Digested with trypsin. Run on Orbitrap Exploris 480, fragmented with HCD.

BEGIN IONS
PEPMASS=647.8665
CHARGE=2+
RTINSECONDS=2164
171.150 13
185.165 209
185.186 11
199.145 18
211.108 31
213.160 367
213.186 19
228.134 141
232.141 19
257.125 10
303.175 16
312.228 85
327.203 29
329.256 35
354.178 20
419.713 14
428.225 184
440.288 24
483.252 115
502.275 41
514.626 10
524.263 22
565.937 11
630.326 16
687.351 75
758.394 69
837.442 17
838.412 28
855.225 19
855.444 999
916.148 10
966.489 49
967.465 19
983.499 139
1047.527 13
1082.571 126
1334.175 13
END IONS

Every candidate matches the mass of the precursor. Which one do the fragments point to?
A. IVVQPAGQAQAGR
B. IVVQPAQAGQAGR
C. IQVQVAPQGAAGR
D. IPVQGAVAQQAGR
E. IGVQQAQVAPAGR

Answer: A

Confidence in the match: 99%
Peak annotations:
171.150	internal VV-28
185.165	a2
199.145	internal VV
213.160	b2
228.134	internal VQ
232.141	y2
257.125	internal AGQ
303.175	y3
312.228	b3
327.203	internal VVQ
354.178	internal QPAG
419.713	y9-17^2
428.225	y9^2
440.288	b4
502.275	y5
630.326	y6
687.351	y7
758.394	y8
838.412	y9-17
855.444	y9
966.489	y10-17
983.499	y10
1082.571	y11